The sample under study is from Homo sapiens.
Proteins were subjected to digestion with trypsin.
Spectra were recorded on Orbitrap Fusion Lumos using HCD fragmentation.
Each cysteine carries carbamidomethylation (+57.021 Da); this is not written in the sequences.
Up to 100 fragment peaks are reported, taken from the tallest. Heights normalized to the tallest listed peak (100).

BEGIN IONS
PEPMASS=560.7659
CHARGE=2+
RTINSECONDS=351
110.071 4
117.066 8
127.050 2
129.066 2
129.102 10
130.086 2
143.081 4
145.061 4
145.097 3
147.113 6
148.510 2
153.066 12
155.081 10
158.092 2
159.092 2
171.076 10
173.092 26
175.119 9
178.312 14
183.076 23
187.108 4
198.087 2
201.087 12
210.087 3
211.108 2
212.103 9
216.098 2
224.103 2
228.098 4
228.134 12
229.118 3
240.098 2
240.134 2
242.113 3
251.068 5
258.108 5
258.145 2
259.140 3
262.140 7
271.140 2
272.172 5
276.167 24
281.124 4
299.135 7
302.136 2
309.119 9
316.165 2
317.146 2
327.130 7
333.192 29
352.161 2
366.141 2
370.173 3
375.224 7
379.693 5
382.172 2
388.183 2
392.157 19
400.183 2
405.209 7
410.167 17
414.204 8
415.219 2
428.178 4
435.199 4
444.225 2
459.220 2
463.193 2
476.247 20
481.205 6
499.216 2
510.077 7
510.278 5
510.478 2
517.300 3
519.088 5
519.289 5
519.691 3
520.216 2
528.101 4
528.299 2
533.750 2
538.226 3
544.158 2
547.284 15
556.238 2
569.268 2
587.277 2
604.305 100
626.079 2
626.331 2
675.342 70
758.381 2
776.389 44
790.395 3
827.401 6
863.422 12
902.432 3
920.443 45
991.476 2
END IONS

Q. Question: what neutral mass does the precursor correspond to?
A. M = (m/z − 1.00728) × 2 = 1119.517 Da.

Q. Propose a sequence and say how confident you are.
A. EAGSTAGAAETR
Reliability: very strong, 99%

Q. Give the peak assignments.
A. internal GS-CO 117.07 | internal GS-H2O 127.05 | internal AG 129.07 | internal AA 143.08 | internal GS 145.06 | y1-NH3 158.09 | a2 173.09 | y1 175.12 | b2-H2O 183.08 | internal AGS-H2O 198.09 | b2 201.09 | internal AGS 216.10 | b3-H2O 240.10 | b3 258.11 | y2-NH3 259.14 | internal AGAA 271.14 | y2 276.17 | internal AET 302.14 | internal AGST 317.15 | b4-H2O 327.13 | y8-H2O^2 379.69 | y3-NH3 388.18 | y3 405.21 | b5-H2O 428.18 | y4-NH3 459.22 | y4 476.25 | b6-H2O 499.22 | y5 547.28 | b7-H2O 556.24 | y6-NH3 587.28 | y6 604.31 | y7 675.34 | y8-H2O 758.38 | y8 776.39 | y9 863.42 | y10-H2O 902.43 | y10 920.44 | y11 991.48